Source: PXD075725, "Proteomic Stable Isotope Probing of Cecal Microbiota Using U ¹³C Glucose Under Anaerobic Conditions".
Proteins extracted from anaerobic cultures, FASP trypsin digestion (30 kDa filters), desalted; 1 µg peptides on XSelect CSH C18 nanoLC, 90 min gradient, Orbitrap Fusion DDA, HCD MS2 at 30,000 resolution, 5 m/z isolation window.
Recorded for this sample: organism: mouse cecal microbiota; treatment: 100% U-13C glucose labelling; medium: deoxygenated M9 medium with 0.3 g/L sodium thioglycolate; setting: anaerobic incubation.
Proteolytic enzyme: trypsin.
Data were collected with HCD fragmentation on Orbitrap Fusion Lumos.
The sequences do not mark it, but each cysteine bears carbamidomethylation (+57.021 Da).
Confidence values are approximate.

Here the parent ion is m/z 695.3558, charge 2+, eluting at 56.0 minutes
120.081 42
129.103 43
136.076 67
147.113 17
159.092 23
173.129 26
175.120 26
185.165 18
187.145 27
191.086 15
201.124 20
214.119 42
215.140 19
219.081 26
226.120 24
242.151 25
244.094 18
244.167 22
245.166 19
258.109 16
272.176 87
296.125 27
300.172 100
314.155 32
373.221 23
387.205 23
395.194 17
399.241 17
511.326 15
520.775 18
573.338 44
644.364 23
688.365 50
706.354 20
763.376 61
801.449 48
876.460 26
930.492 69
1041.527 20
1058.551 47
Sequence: MSIQELDSLTPR (very high, 99%)
PTMs: none
Monoisotopic mass: 1388.6970 Da
Precursor mass error: +0.1 ppm
Share of listed intensity explained: 39%
Bonds covered: 9 of 11
Peak labels: y1 at 175.120 | a2 at 191.086 | b2 at 219.081 | y2 at 272.176 | b3-18 at 314.155 | y3 at 373.221 | y9-18^2 at 520.775 | y5 at 573.338 | y6 at 688.365 | y7 at 801.449 | y8 at 930.492 | y9-17 at 1041.527 | y9 at 1058.551